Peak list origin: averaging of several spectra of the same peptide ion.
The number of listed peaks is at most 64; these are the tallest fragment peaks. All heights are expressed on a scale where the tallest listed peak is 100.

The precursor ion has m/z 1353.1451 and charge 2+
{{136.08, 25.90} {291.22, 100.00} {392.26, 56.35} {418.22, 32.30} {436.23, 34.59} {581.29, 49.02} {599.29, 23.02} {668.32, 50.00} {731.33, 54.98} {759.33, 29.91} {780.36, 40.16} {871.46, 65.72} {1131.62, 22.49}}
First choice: (+144.10)-FGSYC(+57.02)PTTC(+57.02)GIADFLSTYQTK(+144.10) (90%)
Calculated mass: 2704.2757 Da; Share of listed intensity explained: 85%; Backbone bonds with an ion: 7 of 20; Order not fixed by the main ion series: F1-S3, P6-D13, F14-L15, S16-Q19
Ions assigned:
- y1, 291.22
- y6, 871.46
- y2, 392.26
- a5, 731.33
- b4-H2O, 581.29
- b3, 436.23
- b3-H2O, 418.22
- b5, 759.33
- immonium Y, 136.08
- b4, 599.29
- y8, 1131.62

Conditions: The sample material stems from Plasmodium falciparum. The method of fragmentation was HCD.